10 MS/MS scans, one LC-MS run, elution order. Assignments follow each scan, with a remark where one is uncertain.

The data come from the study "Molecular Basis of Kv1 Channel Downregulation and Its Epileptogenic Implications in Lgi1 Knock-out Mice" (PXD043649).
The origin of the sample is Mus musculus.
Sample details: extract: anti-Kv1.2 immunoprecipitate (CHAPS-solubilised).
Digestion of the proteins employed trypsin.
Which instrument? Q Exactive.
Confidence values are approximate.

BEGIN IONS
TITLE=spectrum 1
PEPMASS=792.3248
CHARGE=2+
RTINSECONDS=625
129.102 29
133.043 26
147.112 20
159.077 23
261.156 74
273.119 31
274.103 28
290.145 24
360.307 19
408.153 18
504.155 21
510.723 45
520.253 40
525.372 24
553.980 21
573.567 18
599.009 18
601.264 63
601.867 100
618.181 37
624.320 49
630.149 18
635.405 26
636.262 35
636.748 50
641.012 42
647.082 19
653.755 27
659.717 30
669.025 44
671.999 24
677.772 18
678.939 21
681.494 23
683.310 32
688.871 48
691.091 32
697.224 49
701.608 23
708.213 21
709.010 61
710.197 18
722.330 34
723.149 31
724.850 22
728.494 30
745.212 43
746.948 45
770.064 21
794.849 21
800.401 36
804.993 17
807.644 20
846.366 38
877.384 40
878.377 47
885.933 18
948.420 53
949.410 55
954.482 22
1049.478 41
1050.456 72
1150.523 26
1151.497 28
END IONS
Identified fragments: y1+ = 147.112; y2+ = 261.156; y4+ = 520.253; y7+ = 877.384; y8+ = 948.420; y9+ = 1049.478; y10+ = 1150.523; b2+ = 159.077; b3+ = 274.103; y1-H2O+ = 129.102; immonium C(cam) = 133.043
Best match: TGN[+0.9840]C[+57.0215]TTADQNC[+57.0215]VNK - tentative, 50% or TGNC[+57.0215]TTADQN[+0.9840]C[+57.0215]VNK - speculative, 35% or TGNC[+57.0215]TTADQNC[+57.0215]VNK as its M+1 isotope - speculative, 5%
Protein's organism: Mus musculus

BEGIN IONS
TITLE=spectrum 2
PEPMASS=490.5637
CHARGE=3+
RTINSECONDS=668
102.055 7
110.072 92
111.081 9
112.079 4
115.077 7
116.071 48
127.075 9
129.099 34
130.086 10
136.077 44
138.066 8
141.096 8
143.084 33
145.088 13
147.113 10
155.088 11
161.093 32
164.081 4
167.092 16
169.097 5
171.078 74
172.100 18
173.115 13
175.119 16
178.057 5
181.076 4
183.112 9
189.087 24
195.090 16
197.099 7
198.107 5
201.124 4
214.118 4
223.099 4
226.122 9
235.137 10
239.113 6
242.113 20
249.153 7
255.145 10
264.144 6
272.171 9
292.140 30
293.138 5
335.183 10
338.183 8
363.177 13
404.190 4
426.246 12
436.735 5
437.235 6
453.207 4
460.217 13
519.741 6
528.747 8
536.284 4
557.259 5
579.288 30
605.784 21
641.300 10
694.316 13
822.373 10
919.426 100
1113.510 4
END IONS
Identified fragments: y1+ = 175.119; y2+ = 272.171; y5+ = 579.288; y6+ = 694.316; y7+ = 822.373; y8+ = 919.426; y8++ = 460.217; y9++ = 528.747; y10+ = 1113.510; y10++ = 557.259; y11++ = 605.784; y11+++ = 404.190; y12++ = 641.300; b2+ = 189.087; y2-NH3+ = 255.145; y9-H2O++ = 519.741; b2-H2O+ = 171.078; b3-H2O+ = 242.113; a2+ = 161.093; internal AP = 169.097; internal PGH = 292.140; internal HPQ = 363.177; immonium H = 110.072; immonium Y = 136.077
Best match: STAPGHPQDGSYPR - firm, 99%
Formula: C62H92N20O22 | Explained intensity: 59% | Bond coverage: 10 of 13 | Protein's organism: Mus musculus

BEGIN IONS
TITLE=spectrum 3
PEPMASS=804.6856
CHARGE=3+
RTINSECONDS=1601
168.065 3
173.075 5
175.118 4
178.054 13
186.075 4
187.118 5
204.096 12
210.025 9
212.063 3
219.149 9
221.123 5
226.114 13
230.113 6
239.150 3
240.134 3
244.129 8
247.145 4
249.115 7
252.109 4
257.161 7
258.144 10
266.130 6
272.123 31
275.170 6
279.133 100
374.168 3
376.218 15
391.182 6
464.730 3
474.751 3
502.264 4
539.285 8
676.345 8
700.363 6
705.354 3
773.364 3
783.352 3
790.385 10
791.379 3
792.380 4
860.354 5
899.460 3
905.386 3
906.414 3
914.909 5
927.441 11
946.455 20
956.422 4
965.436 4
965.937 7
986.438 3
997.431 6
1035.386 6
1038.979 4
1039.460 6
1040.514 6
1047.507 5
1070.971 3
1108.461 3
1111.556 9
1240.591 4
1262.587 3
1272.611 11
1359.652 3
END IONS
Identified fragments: y2+ = 275.170; y3+ = 376.218; y4+ = 539.285; y5+ = 676.345; y6+ = 790.385; y7+ = 927.441; y8+ = 1040.514; y9+ = 1111.556; y10+ = 1262.587; y16++ = 997.431; y17++ = 1070.971; b3+ = 272.123; y2-H2O+ = 257.161; y2-NH3+ = 258.144; y6-NH3+ = 773.364; y16-CH4SO++ = 965.436; b15-NH3++ = 860.354; a3+ = 244.129; prec-CH4SO+++ = 783.352; y16-CH4SO++ isotope = 965.937
Best match: GDVFTC[+57.0215]SVM[+15.9949]HEALHNHYTQK plus a sodium ion in place of a proton (+21.982 Da), site not determined - good, 90%

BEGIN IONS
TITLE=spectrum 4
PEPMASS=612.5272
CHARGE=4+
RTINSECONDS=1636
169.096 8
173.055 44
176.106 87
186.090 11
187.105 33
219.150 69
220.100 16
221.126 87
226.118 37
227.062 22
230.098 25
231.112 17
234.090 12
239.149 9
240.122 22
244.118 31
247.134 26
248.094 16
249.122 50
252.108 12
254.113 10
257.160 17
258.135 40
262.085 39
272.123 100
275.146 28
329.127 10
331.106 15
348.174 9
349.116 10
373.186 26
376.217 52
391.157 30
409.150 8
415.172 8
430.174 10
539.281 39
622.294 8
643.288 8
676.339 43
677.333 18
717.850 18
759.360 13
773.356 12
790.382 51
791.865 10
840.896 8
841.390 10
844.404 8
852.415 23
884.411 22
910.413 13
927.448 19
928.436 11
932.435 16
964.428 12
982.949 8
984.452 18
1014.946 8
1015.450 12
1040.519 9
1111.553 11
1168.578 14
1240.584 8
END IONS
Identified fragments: y3+ = 376.217; y4+ = 539.281; y5+ = 676.339; y5+++ = 226.118; y6+ = 790.382; y7+ = 927.448; y8+ = 1040.519; y9+ = 1111.553; y11++ = 717.850; y13++ = 840.896; y14++ = 884.411; y15++ = 964.428; y15+++ = 643.288; y16++ = 1014.946; b2+ = 173.055; b3+ = 272.123; y2-H2O+ = 257.160; y6-NH3+ = 773.356; y7-NH3+ = 910.413; y14-CH4SO++ = 852.415; y16-CH4SO++ = 982.949; b3-H2O+ = 254.113; internal TC[+57.0215]S-H2O = 331.106; internal TC[+57.0215]S = 349.116; internal FTC[+57.0215] = 409.150; internal NHY = 415.172; y13++ isotope = 841.390; y16++ isotope = 1015.450
Best match: GDVFTC[+57.0215]SVM[+15.9949]H[+57.0215]EALHNHYTQK - tentative, 45% or GDVFTC[+57.0215]SVM[+15.9949]HE[+57.0215]ALHNHYTQK - speculative, 25% or other - speculative, 30%

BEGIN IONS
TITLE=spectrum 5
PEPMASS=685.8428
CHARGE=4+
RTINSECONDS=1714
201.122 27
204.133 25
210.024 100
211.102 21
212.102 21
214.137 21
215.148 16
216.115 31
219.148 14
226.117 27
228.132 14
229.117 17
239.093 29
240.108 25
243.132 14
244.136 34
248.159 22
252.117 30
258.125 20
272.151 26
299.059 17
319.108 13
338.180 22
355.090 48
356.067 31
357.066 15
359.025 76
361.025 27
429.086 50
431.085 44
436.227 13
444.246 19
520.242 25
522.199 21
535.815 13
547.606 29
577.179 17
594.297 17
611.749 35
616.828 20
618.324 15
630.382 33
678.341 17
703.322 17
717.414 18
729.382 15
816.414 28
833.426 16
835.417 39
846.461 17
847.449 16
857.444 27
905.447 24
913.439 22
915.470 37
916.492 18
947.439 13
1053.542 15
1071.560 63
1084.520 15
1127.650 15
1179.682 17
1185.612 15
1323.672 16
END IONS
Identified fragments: y2+ = 248.159; y6+ = 630.382; y7+ = 717.414; y8+ = 846.461; y10+ = 1071.560; y12+ = 1323.672; y16++ = 833.426; y17++ = 913.439; b6+ = 703.322; b7+ = 816.414; b8+ = 915.470; y10-H2O+ = 1053.542
Best match: SKDKEDLVC[+57.0215]SAALHN[+0.9840]PQESPATLTK - tentative, 60% or other - tentative, 40%

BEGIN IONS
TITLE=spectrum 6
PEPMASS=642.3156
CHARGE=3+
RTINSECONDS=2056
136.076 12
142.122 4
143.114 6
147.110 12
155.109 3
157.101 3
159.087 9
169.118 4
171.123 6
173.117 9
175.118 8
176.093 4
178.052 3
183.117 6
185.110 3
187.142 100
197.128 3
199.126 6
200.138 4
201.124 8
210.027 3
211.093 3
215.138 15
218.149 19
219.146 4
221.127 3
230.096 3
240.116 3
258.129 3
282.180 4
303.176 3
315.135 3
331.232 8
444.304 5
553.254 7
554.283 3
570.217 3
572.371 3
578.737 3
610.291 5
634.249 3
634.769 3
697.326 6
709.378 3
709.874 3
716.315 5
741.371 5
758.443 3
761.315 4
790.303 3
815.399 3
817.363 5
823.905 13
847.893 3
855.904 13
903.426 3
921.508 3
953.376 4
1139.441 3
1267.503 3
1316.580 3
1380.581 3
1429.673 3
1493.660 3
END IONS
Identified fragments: y1+ = 147.110; y2+ = 218.149; y3+ = 331.232; y5+ = 572.371; y6+ = 758.443; y7+ = 921.508; y11++ = 741.371; y13++ = 855.904; b2+ = 215.138; y2-H2O+ = 200.138; y2-NH3+ = 201.124; y13-CH4SO++ = 823.905; b2-H2O+ = 197.128; a2+ = 187.142; immonium Y = 136.076
Best match: TLNDM[+15.9949]RQEYE[+57.0215]QLIAK - good, 85% or other - speculative, 15%
Formula: C81H133N23O29S | Explained intensity: 53% | Bond coverage: 8 of 14 | Protein's organism: Homo sapiens

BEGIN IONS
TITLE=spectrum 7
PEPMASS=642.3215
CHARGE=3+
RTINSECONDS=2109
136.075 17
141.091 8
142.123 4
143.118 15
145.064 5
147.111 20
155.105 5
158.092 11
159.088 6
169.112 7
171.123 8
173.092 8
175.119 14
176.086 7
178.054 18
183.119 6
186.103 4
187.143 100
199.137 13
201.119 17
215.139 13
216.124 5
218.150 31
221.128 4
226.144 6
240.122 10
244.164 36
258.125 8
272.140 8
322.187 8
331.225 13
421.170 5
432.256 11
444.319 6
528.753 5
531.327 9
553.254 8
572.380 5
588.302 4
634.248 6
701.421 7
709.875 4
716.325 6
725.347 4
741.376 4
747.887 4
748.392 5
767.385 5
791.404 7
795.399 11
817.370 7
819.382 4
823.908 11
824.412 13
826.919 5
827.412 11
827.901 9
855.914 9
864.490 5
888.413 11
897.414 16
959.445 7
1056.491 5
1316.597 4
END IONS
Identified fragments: y1+ = 147.111; y2+ = 218.150; y4+ = 444.319; y5+ = 572.380; y6+ = 701.421; y7+ = 864.490; y11++ = 741.376; y13++ = 855.914; b2+ = 215.139; y13-CH4SO++ = 823.908; a2+ = 187.143; internal YEQ = 421.170; immonium Y = 136.075; y13-CH4SO++ isotope = 824.412
Best match: TLNDM[+15.9949]RQE[+57.0215]YEQLIAK - fair, 70% or other - speculative, 30%

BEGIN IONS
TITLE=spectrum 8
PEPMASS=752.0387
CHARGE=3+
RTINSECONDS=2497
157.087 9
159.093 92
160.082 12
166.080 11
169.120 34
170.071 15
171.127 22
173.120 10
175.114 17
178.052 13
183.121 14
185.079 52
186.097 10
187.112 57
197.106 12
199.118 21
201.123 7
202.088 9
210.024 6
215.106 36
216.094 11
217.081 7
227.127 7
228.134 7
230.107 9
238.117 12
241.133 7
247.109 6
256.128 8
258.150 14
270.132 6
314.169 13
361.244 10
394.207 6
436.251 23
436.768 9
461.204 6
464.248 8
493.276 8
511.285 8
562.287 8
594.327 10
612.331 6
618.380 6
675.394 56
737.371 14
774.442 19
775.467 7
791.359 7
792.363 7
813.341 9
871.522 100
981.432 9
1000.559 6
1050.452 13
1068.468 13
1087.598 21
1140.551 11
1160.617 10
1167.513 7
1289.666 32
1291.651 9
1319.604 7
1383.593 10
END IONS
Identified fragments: none made
Best match: unknown

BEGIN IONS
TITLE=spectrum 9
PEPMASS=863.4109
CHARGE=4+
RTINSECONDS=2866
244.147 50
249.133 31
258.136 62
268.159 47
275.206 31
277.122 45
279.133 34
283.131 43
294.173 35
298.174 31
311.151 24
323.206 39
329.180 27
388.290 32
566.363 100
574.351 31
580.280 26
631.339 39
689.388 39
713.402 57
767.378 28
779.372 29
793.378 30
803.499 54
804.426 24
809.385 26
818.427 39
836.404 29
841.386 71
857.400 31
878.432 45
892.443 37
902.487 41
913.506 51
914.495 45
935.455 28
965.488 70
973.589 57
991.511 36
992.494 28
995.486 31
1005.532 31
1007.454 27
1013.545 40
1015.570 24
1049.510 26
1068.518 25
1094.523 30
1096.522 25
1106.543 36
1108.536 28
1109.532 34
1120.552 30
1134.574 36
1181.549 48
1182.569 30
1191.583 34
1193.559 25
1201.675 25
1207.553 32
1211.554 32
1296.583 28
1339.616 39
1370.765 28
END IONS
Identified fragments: y2+ = 275.206; y3+ = 388.290; y5+ = 574.351; y7+ = 818.427; y8+ = 965.488; y9+ = 1094.523; y10+ = 1181.549; y11+ = 1296.583; b3+ = 298.174; b15-H2O++ = 809.385
Best match: VPTISITSFHSQSSYISSDNDSEFEDADIKK as its M+3 isotope - fair, 75% or VPTISITSFHSQSSYISSDN[+0.9840]DSEFEDADIKK as its M+2 isotope - speculative, 10% or other - speculative, 15%
Protein's organism: Mus musculus

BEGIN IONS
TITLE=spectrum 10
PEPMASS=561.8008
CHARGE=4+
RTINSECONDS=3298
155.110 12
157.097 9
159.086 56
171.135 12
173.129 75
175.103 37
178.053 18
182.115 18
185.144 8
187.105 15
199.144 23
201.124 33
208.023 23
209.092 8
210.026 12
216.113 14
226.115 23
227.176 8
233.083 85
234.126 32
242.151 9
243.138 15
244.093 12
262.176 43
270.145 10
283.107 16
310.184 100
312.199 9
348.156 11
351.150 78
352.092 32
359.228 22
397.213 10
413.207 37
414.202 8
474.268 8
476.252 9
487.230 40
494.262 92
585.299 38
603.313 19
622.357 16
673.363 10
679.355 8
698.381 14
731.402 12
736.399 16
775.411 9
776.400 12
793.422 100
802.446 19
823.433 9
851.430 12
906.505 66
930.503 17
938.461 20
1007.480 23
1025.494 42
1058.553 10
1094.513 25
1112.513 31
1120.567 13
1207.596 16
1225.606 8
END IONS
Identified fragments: y3+ = 397.213; y4+ = 494.262; y5+ = 622.357; y6+ = 736.399; y7+ = 793.422; y8+ = 906.505; b2+ = 201.124; b11+ = 1225.606; y4-H2O+ = 476.252; y7-H2O+ = 775.411; y7-NH3+ = 776.400; b3-H2O+ = 270.145; b10-H2O+ = 1120.567; b11-H2O+ = 1207.596; a2+ = 173.129; internal PYS = 348.156
Best match: LSSSIVH[+57.0215]EIDSILGNKPYSK - speculative, 10% or LSSSIVHEID[+57.0215]SILGNKPYSK - speculative, 10% or LSSSIVHE[+57.0215]IDSILGNKPYSK - speculative, 10% or other - fair, 70%